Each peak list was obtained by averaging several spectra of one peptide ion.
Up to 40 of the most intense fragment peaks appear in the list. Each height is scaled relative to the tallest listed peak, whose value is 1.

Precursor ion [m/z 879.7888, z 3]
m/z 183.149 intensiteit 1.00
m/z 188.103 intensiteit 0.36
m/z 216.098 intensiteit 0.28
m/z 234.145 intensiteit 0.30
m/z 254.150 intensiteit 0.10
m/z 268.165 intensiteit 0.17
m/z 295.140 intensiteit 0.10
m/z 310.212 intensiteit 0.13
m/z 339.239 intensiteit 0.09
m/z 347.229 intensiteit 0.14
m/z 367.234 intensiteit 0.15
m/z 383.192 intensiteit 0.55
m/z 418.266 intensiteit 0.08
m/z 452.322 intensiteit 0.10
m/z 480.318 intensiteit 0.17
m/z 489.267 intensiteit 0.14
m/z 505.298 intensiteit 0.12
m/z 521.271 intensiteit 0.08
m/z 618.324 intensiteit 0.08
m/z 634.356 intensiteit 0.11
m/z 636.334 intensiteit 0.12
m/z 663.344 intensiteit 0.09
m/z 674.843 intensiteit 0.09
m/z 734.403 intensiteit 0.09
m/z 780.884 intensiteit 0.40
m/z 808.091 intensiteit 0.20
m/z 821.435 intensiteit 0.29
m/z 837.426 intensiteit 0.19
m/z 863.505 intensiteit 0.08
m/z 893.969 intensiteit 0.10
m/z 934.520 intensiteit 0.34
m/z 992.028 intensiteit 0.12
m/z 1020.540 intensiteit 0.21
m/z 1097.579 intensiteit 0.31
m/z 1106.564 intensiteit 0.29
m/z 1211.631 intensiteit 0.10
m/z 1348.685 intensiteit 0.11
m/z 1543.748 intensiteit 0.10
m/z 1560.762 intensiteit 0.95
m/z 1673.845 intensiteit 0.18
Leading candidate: NTPIGDGPVLLPDNHYLSTQSALSK (confidence 0.99)
Calculated mass: 2636.3446 Da
Fragment annotation: [(188.103, "a2"), (216.098, "b2"), (234.145, "y2"), (254.150, "internal GPV"), (268.165, "internal PIG"), (295.140, "b3-H2O"), (310.212, "internal PVL"), (347.229, "y3"), (367.234, "internal GPVL"), (383.192, "internal PIGD"), (418.266, "y4"), (505.298, "y5"), (674.843, "y12²⁺"), (734.403, "y7"), (780.884, "y14²⁺"), (808.091, "y23³⁺"), (821.435, "y8"), (837.426, "y15²⁺"), (893.969, "y16²⁺"), (934.520, "y9"), (992.028, "y18²⁺"), (1020.540, "y19²⁺"), (1097.579, "y10"), (1106.564, "y21²⁺"), (1211.631, "y23²⁺"), (1348.685, "y12"), (1543.748, "y14-NH3"), (1560.762, "y14"), (1673.845, "y15")]

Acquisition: Biological source: Escherichia coli. Fragmented using HCD.